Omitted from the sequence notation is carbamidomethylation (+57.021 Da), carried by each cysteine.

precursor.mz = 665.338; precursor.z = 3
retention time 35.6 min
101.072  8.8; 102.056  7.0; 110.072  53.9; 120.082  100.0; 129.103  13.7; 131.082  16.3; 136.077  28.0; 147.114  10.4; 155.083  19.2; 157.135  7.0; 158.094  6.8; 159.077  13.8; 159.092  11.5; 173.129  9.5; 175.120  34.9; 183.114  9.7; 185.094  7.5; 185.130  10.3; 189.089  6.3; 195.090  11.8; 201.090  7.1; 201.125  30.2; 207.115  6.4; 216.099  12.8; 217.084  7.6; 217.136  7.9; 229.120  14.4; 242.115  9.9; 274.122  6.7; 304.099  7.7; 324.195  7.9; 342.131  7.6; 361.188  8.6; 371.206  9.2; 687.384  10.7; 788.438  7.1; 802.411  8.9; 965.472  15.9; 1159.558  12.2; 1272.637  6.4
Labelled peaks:
imm H 110.072
imm F 120.082
imm Y 136.077
int. PG 155.083
int. LA-CO 157.135
y1-NH3 158.094
y1 175.120
int. LA 185.130
int. GH 195.090
a2 217.136
int. PGS 242.115
y3 361.188
y6 687.384
y7 802.411
y8 965.472
y10 1159.558
y11 1272.637
Hits:
#1 FPGSFSVLGHYDNVLADR (prob. 90%)
Elemental formula: C91H132N24O27; Intensity explained: 60%; Bonds covered: 7 of 17; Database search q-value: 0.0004; Taxon: Clonorchis sinensis

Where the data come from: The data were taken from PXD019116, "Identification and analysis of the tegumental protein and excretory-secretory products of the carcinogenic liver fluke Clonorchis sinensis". Organisms in this study: Rattus norvegicus and Clonorchis sinensis. Sample conditions: time: adult stage. Enzyme: trypsin. Spectra from LTQ Orbitrap Elite.